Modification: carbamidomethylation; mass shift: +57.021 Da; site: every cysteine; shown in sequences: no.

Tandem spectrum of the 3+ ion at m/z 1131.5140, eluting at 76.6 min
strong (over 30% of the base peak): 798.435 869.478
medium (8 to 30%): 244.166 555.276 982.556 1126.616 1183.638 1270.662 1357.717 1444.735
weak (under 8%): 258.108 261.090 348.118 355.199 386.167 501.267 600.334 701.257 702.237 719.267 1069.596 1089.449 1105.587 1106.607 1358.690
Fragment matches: 244.166: y2; 258.108: internal-QE; 261.090: internal-EM; 348.118: b3; 355.199: y3-18; 386.167: internal-QEQ; 501.267: y4; 555.276: internal-PTVQE; 600.334: y5; 701.257: b6-18; 702.237: b6-17; 719.267: b6; 798.435: y7; 869.478: y8; 982.556: y9; 1069.596: y10; 1089.449: b9; 1126.616: y11; 1183.638: y12; 1270.662: y13; 1357.717: y14; 1444.735: y15
Best match: SEMENQEQIEESKEQESSSGGSLAPTVQEPK
Assignment confidence: very high
Runners-up: nothing close
Mods: none
Chemical formula: C137H222N38O60S
Theoretical neutral mass: 3391.5209 Da
Error: -0.2 ppm
Share of listed intensity explained: 96%
Bond coverage: 15 of 30
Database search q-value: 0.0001
Measured neutral mass: 3391.520 Da

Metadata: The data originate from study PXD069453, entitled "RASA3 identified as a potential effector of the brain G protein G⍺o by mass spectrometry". The sample derives from Mus musculus. The sample: material: whole brain lysate immunoprecipitate; treatment: anti-Gαo IP, GDP; dose: 100 µM nucleotide; extract: gel plug in-gel tryptic digest. The protein sample was treated with trypsin for digestion. Instrument | Q Exactive Plus.